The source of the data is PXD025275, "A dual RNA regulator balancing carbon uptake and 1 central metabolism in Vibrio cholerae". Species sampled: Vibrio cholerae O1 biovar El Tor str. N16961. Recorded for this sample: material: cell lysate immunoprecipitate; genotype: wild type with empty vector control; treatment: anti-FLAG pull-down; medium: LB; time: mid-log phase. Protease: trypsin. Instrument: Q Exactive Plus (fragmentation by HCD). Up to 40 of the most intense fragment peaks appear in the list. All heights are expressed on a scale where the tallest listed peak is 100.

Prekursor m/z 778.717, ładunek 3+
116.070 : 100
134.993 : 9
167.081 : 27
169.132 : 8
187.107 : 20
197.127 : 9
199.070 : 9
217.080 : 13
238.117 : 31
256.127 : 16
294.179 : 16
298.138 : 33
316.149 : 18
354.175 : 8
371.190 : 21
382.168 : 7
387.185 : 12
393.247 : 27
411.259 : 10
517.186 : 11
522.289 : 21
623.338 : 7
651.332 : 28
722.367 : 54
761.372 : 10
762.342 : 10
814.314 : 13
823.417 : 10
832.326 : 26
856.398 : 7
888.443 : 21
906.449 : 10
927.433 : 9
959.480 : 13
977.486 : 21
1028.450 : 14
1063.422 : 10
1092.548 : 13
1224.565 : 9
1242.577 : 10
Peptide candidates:
- DTVAGDSGEPVLTPPVVEEAPSAP (0.90)
Mods: none
Explained intensity: 65%
Cleavages seen: 9 of 23
Order not fixed by the main ion series: D1-T2, G5-E9, P10-V11, L12-T13, P14-A20, P21-S22
Identified fragments:
y1 116.070
internal PV-CO 169.132
y2 187.107
internal PV 197.127
b2-H2O 199.070
b2 217.080
y3-H2O 256.127
internal PPV 294.179
b3-H2O 298.138
b3 316.149
y4 371.190
b4 387.185
internal PPVV 393.247
internal PVLT 411.259
internal PPVVE 522.289
internal PPVVEE 651.332
b9-H2O 814.314
b9 832.326
y10-H2O 977.486
b11 1028.450
y11 1092.548
b13-H2O 1224.565
b13 1242.577